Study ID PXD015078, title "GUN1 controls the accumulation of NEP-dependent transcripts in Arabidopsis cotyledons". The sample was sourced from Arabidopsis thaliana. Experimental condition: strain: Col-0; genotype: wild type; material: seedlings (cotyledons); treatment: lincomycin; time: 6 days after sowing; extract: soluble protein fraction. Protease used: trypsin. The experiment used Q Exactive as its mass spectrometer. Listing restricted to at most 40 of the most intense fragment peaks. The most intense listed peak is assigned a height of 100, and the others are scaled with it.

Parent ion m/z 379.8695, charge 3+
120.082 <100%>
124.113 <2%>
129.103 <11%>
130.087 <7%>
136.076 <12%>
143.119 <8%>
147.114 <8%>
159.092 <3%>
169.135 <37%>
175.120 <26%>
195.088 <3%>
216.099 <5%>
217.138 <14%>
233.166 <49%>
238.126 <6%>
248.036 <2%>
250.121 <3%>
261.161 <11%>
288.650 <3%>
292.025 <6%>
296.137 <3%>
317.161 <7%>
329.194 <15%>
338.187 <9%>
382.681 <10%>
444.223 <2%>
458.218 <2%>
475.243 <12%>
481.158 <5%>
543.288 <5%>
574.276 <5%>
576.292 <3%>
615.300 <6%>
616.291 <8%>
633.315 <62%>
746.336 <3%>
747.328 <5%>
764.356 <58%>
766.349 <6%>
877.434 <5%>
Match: LFLMGTHYR
P(correct): 0.99
Next best: -
Modifications: none; Cleavages seen: 7 of 8; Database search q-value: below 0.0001; Precursor neutral mass: 1136.587 Da; Order taken from the database: L1-F2
Fragment annotation: imm(F) = 120.082; imm(Y) = 136.076; y1 = 175.120; a2 = 233.166; y3 2+ = 238.126; b2 = 261.161; y4 2+ = 288.650; int GTH = 296.137; y5 2+ = 317.161; y2 = 338.187; y6 2+ = 382.681; y3-NH3 = 458.218; y3 = 475.243; y4 = 576.292; y5-H2O = 615.300; y5-NH3 = 616.291; y5 = 633.315; y6-NH3 = 747.328; y6 = 764.356; y7 = 877.434